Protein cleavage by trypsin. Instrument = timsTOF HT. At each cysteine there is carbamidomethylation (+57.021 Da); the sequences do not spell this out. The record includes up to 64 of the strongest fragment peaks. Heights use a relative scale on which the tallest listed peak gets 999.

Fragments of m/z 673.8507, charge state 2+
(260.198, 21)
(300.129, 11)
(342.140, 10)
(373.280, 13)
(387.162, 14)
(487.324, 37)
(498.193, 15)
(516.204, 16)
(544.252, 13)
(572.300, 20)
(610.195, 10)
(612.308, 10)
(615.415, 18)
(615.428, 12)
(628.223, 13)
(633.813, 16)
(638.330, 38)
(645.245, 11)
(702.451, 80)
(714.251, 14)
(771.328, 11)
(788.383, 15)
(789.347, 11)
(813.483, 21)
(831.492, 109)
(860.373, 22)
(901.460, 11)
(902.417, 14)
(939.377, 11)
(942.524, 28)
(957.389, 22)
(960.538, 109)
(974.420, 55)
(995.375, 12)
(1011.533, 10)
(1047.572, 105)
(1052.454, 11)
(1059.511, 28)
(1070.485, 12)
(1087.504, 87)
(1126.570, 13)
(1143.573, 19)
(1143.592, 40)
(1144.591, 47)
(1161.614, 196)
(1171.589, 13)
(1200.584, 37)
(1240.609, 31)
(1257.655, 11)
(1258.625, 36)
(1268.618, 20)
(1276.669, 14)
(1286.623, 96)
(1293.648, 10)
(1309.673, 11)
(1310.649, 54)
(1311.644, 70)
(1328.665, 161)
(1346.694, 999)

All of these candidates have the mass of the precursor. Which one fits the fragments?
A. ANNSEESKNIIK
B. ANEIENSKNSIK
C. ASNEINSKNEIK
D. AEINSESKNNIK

Select A (ANNSEESKNIIK). The counts of b and y ions that match are 19 for A, 6 for B, 5 for C and 5 for D.

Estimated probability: 99%
Ion assignments: y2+ (260.198), b3+ (300.129), y3+ (373.280), b4+ (387.162), y4+ (487.324), b5-H2O+ (498.193), b5+ (516.204), b10++ (544.252), y10-H2O++ (572.300), y5+ (615.415), b6-NH3+ (628.223), y11++ (638.330), b6+ (645.245), y6+ (702.451), y7-H2O+ (813.483), y7+ (831.492), b8+ (860.373), y8-H2O+ (942.524), b9-NH3+ (957.389), y8+ (960.538), b9+ (974.420), y9+ (1047.572), a10+ (1059.511), b10-NH3+ (1070.485), b10+ (1087.504), y10-H2O+ (1143.592), y10-NH3+ (1144.591), y10+ (1161.614), b11+ (1200.584), y11-H2O+ (1257.655), y11-NH3+ (1258.625), precursor+ (1346.694)